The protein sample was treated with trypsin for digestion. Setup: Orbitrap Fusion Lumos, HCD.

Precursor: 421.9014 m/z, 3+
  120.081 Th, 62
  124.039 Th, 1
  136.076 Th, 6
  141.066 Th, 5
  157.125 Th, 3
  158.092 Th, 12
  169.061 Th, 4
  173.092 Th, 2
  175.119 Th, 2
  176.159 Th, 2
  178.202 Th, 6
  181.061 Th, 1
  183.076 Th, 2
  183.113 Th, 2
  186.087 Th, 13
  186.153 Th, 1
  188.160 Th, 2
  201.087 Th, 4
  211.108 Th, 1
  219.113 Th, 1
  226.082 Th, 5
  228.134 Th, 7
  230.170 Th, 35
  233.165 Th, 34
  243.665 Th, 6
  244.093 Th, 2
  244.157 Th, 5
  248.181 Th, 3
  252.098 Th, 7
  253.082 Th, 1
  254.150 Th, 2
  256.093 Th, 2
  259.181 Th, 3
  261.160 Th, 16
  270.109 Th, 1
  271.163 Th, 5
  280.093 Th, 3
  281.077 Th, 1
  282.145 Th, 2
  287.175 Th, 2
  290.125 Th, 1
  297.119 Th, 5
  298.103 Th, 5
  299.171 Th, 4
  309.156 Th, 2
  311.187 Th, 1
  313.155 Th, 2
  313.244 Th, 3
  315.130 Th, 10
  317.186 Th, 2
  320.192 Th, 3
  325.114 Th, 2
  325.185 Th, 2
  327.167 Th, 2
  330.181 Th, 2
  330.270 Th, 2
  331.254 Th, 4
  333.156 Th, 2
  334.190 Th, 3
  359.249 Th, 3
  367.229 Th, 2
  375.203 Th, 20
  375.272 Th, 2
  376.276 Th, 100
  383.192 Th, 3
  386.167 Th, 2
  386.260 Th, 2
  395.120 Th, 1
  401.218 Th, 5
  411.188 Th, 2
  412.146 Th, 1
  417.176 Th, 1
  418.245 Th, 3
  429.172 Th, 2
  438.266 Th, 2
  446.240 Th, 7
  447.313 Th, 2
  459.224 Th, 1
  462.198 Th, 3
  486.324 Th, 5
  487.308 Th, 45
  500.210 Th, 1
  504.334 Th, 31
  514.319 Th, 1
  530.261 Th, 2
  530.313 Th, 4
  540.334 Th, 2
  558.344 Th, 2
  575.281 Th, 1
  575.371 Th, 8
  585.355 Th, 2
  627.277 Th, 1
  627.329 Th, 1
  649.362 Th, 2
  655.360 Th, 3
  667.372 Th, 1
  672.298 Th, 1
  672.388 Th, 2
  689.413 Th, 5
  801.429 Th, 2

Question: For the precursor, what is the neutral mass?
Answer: 1262.682 Da [(m/z − 1.00728) × 3].

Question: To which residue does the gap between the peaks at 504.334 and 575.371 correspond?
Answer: Observed 71.037, residue mass 71.037, matched to alanine (A).

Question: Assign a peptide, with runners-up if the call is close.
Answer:
  FLNAENAQK(+229.16) (firm, 99%)

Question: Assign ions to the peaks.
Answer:
376.276  y1
120.081  immonium F
487.308  y2-17
230.170  tag ion
233.165  a2
504.334  y2
375.203  b3
261.160  b2
186.087  int. NA
158.092  int. NA-28
315.130  int. NAE
575.371  y3
446.240  b4
228.134  int. LN
297.119  int. NAE-18
244.157  y2-17(2+)
401.218  y5-17(2+)
226.082  int. EN-18
486.324  y2-18
689.413  y4
299.171  int. LNA
201.087  int. AE
359.249  y1-17
418.245  a4
558.344  y3-17
672.388  y4-17
244.093  int. EN
173.092  int. AE-28
429.172  int. NAEN
386.167  int. AENA
183.076  int. AE-18
801.429  y5-17
575.281  b5
672.298  b6-17

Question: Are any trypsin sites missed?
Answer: No site was missed.